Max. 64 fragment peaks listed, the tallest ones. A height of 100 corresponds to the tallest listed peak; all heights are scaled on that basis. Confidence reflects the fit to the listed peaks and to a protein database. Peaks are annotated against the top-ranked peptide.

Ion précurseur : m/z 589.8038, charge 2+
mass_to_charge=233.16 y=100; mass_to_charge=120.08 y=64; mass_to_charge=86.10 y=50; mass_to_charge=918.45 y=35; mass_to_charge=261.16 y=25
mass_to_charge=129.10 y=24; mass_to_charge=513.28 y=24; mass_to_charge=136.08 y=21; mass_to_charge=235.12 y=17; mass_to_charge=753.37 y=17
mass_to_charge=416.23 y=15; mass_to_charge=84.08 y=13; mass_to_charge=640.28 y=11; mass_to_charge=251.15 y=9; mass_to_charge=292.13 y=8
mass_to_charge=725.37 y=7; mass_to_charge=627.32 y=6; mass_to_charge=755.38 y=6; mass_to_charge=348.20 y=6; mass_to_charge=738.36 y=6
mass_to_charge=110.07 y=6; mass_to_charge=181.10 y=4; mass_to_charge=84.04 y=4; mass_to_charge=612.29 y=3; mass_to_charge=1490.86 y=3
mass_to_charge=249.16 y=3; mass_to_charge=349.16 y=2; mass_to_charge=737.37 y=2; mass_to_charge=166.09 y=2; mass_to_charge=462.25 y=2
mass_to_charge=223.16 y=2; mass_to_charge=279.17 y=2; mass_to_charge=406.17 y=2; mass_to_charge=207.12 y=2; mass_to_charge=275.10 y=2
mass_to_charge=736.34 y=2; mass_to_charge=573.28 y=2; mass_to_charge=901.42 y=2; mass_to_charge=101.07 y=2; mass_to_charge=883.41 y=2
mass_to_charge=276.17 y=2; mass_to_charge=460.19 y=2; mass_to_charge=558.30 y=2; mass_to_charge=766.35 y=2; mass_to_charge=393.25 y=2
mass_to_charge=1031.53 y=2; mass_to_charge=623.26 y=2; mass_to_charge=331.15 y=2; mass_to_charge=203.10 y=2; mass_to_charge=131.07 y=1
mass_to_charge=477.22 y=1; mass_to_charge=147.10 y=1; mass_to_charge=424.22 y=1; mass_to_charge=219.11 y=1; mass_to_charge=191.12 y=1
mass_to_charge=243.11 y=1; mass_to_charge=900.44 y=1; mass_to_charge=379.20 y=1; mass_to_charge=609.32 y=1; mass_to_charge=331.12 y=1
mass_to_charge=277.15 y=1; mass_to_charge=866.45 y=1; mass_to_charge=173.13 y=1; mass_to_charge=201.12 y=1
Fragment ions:
- y1+ +F, 166.09
- y2+ +I, 279.17
- y3+ +H, 416.23
- y4+ +P, 513.28
- y5+ +N, 627.32
- y6+ +Q, 755.38
- y7+ +Y, 918.45
- y8+ +I, 1031.53
- b2+ +FI, 261.16
- b3+ +Y, 424.22
- b7+, 900.44
- y6-NH3+, 738.36
- y7-NH3+, 901.42
- b7-NH3+, 883.41
- a2+, 233.16
- int(PH-CO), 207.12
- int(HI-CO), 223.16
- int(PH), 235.12
- int(QN), 243.11
- int(IY-CO), 249.16
- int(HI), 251.15
- int(IY), 277.15
- int(YQ), 292.13
- int(PHI), 348.20
- int(NPH), 349.16
- int(YQN), 406.17
- int(NPHI), 462.25
- int(QNPH), 477.22
- imm. Q-NH3, 84.04
- imm. L/I, 86.10
- imm. Q, 101.07
- imm. H, 110.07
- imm. F, 120.08
- imm. Y, 136.08
Rank 1: FIYQNPHIF
Match probability: 99%
Alternative assignments: -
Molecular formula: C59H79N13O13
Theoretical neutral mass: 1177.5920 Da
From protein: Protein arginine N-methyltransferase 3 (PRMT3, O60678)
Protein's organism: Homo sapiens
Observed mass: 1177.593 Da

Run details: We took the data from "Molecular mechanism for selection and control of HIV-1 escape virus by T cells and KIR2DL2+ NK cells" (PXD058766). Species listed for the study: Homo sapiens and Human immunodeficiency virus 1. The sample: strain: CD4.221-C*12:02; material: B lymphoblastoid cells; treatment: HIV-1 NL4-3 PolV472A infection; genotype: virus Pol V472A mutant; time: 3 days post infection; extract: HLA class I peptides (W6/32 immunoprecipitation); fraction: even fraction pool. The samples were not digested with a protease. MS used: Q Exactive HF.